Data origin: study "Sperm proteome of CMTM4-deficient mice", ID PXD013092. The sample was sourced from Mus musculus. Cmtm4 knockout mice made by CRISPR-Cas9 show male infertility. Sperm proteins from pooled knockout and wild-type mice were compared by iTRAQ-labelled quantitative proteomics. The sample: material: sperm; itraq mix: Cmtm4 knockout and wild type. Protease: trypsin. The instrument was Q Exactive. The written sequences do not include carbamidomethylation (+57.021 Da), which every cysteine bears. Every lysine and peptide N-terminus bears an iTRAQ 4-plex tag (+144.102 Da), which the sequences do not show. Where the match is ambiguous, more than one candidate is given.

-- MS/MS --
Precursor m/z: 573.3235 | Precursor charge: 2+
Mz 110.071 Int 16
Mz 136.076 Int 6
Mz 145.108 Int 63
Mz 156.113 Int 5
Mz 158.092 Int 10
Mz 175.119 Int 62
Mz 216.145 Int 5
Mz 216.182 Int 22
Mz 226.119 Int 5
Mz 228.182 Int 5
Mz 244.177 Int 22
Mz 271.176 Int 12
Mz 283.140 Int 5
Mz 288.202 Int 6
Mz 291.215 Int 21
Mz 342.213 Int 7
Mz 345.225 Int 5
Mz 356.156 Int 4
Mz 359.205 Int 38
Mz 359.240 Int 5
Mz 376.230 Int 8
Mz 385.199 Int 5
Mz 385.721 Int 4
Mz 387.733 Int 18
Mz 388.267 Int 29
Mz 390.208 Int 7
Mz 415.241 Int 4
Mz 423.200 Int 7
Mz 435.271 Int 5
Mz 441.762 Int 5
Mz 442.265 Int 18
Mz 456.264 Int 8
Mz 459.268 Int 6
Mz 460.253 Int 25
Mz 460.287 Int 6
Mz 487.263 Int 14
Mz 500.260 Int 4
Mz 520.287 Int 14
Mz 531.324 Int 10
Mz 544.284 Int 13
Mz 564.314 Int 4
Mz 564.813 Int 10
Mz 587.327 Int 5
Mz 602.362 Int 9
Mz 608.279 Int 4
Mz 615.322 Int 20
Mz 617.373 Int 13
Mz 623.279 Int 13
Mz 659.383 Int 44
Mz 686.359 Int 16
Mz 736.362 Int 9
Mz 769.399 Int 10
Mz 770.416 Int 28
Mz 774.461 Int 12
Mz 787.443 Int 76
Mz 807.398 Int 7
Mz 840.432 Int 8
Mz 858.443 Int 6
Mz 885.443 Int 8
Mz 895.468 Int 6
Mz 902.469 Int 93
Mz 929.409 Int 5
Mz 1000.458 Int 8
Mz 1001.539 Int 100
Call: VDQGAATALR
Chance of being right: 99%
Could also be: nothing close
Modified residues: only the fixed ones; Mass error: +0.2 ppm; Intensity explained: 60%; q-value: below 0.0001; Protein's organism: Mus musculus; Neutral mass: 1144.632 Da; Order taken from the database: none
Identified fragments: 902.469 (y9) | 787.443 (y8) | 145.108 (intact tag) | 175.119 (y1) | 659.383 (y7) | 359.205 (b2) | 770.416 (y8-17) | 216.182 (a1) | 244.177 (b1) | 615.322 (b5) | 686.359 (b6) | 487.263 (b3) | 544.284 (b4) | 271.176 (y2-17) | 158.092 (y1-17) | 564.813 (p-17^2) | 769.399 (b7-18) | 531.324 (y5) | 602.362 (y6) | 885.443 (y9-17) | 840.432 (b8-18) | 342.213 (y3-17) | 858.443 (b8) | 459.268 (a3) | 460.287 (y4) | 288.202 (y2) | 359.240 (y3) | 587.327 (a5) | 564.314 (p-18^2)